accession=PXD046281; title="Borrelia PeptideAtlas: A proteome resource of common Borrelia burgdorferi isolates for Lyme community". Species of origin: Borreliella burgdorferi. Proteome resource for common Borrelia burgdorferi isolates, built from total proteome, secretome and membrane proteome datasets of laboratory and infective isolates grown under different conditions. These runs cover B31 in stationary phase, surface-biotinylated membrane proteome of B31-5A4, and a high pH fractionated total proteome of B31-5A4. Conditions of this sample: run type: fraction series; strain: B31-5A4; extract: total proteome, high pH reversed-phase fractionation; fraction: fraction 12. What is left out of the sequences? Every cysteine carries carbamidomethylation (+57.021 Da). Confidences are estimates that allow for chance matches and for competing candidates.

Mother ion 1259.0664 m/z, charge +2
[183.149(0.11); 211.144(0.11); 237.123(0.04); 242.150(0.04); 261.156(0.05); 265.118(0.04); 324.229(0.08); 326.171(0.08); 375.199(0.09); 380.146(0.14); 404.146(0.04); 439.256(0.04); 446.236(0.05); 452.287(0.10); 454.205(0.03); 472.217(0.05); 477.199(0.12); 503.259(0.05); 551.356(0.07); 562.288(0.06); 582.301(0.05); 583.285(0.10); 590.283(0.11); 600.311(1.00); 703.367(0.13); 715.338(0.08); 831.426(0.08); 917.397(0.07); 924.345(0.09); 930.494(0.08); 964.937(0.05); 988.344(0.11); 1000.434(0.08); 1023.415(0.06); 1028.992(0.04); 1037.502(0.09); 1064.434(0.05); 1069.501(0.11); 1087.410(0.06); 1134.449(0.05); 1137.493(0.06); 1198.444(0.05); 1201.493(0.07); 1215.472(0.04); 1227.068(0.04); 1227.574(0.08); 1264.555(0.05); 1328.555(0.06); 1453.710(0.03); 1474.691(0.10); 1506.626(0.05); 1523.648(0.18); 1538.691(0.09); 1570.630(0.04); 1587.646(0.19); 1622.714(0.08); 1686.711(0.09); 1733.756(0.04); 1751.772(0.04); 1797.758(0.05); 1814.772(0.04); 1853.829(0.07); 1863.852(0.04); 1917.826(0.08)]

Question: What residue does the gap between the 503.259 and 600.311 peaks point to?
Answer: For a gap of 97.052, the match is proline (P), with residue mass 97.053.

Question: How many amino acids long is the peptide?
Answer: Number of residues: 23.

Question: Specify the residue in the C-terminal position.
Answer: The residue is lysine (K).

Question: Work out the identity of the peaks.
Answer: 261.156 y(2) +NK, 375.199 y(3) +N, 446.236 y(4) +A, 503.259 y(5) +G, 600.311 y(6) +P, 715.338 y(7) +D, 917.397 y(9) +SD, 1064.434 y(10) +M[Oxidation], 1201.493 y(11) +H, 1587.646 y(15), 1686.711 y(16) +V, 1814.772 y(17) +Q, 1069.501 y(20)++ +PIL, 265.118 b(2) +TY, 380.146 b(3) +D, 477.199 b(4) +P, 590.283 b(5) +I, 703.367 b(6) +L, 831.426 b(7) +Q, 930.494 b(8) +V, 1453.710 b(13), 1917.826 b(17), 583.285 y(6)-NH3, 1000.434 y(10)-CH4SO, 1137.493 y(11)-CH4SO, 1523.648 y(15)-CH4SO, 1570.630 y(15)-NH3, 1622.714 y(16)-CH4SO, 1797.758 y(17)-NH3, 1863.852 y(18)-CH4SO, 1037.502 y(20)-CH4SO++, 1853.829 b(17)-CH4SO, 237.123 a(2), 562.288 a(5), 1227.068 precursor-CH4SO++, 183.149 int(PI-CO), 211.144 int(PI), 242.150 int(LQ), 324.229 int(PIL), 326.171 int(DPI), 439.256 int(DPIL), 452.287 int(PILQ), 454.205 int(PGANN), 551.356 int(PILQV), 1227.574 precursor-CH4SO++ iso1

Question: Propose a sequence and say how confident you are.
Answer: TYDPILQVGSNQHM[Oxidation]SDDPGANNK
ID confidence: near certain
Other candidates: -